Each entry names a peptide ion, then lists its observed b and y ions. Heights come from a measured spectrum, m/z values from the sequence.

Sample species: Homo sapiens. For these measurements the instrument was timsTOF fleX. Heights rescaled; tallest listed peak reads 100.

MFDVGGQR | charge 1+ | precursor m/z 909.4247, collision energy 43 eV
279.116 ... 100% b2
394.143 ... 23% b3
516.289 ... 81% y5
631.316 ... 92% y6
778.384 ... 52% y7

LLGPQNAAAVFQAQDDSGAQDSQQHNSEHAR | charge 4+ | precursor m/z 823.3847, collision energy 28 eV
599.290 ... 79% y5
694.388 ... 43% b7
754.335 ... 43% y13++
765.425 ... 21% b8
782.846 ... 63% y14++
826.362 ... 41% y15++
836.462 ... 47% b9
883.875 ... 41% y16++
935.531 ... 52% b10
941.389 ... 49% y17++
1005.418 ... 100% y18++
1040.937 ... 54% y19++
1082.599 ... 29% b11
1104.966 ... 39% y20++
1178.500 ... 30% y21++
1210.658 ... 33% b12
1228.035 ... 34% y22++
1281.695 ... 17% b13

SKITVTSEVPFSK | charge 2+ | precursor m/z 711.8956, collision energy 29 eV
329.218 ... 69% b3
381.213 ... 51% y3
430.266 ... 59% b4
478.266 ... 100% y4
529.334 ... 47% b5
577.334 ... 72% y5
630.382 ... 42% b6
706.377 ... 70% y6
717.414 ... 45% b7
793.409 ... 49% y7
846.457 ... 47% b8
894.457 ... 45% y8
945.525 ... 35% b9
993.525 ... 50% y9
1094.573 ... 64% y10
1207.657 ... 87% y11

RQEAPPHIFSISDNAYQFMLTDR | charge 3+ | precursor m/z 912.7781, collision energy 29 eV
391.194 ... 58% y3
682.359 ... 81% b12++
782.387 ... 51% y6
816.411 ... 61% b7
830.885 ... 8% y14++
832.413 ... 58% b15++
910.445 ... 17% y7
913.945 ... 57% b16++
977.974 ... 100% b17++

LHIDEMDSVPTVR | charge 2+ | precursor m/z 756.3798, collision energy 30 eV
251.150 ... 54% b2
472.288 ... 69% y4
608.304 ... 55% b5
904.456 ... 32% y8
1033.498 ... 100% y9

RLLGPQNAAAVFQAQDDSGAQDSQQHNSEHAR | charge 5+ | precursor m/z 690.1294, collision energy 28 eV
270.192 ... 14% b2
383.277 ... 23% b3
390.230 ... 15% b7++
425.748 ... 100% b8++
440.298 ... 49% b4
461.267 ... 59% b9++
496.785 ... 56% b10++
597.274 ... 36% y10++
619.854 ... 44% b12++
665.409 ... 38% b6
683.883 ... 86% b13++
718.817 ... 21% y12++
779.452 ... 33% b7
782.846 ... 29% y14++
840.944 ... 30% b16++
850.391 ... 22% y7
850.489 ... 5% b8
883.875 ... 38% y16++
941.389 ... 31% y17++
978.450 ... 34% y8
992.564 ... 40% b10
1005.418 ... 6% y18++
1040.937 ... 7% y19++
1104.966 ... 37% y20++
1178.500 ... 19% y21++
1299.072 ... 54% y24++
1308.568 ... 35% y11